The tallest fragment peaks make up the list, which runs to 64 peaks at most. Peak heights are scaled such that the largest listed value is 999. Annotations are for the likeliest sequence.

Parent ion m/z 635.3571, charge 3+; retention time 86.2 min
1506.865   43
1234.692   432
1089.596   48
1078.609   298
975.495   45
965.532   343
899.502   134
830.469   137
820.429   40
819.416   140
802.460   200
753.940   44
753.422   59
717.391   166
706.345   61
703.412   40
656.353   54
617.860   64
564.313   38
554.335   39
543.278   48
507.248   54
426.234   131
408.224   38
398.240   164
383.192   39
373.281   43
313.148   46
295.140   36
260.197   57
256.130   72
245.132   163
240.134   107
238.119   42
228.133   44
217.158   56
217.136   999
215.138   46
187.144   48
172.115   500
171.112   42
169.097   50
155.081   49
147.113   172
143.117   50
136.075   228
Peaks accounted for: 147.113 y_1 +K, 260.197 y_2 +L, 373.281 y_3 +I, 187.144 y_3^2+, 802.460 y_7, 965.532 y_8 +Y, 1078.609 y_9 +L, 1234.692 y_11 +GV, 617.860 y_11^2+, 753.422 y_14^2+ +TGI, 830.469 y_16^2+ +GP, 245.132 b_2 +ML, 217.136 a_2, 143.117 int LG-CO, 155.081 int GP, 171.112 int LG, 228.133 int GIG, 238.119 int GPT-H2O, 256.130 int GPT, 313.148 int GPTG, 426.234 int PTGIG, 136.075 imm Y
Leading candidate: MLGPTGIGVLYGKEDILK - 0.99
Mods: none
Calculated monoisotopic mass: 1903.0489 Da
Share of listed intensity explained: 65%
Bond coverage: 9 of 17
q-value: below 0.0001
Order not fixed by the main ion series: M1-L2, G3-P4, T5-I7, G8-V9, G12-D15

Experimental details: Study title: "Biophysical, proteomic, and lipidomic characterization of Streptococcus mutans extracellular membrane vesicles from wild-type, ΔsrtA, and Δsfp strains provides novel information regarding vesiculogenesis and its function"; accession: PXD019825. Species sampled: Streptococcus mutans serotype C. Recorded for this sample: material: cytoplasmic membrane; medium: Terleckyj defined medium; genotype: sfp deletion. Proteins were cut into peptides with trypsin. These spectra were measured on Q Exactive HF.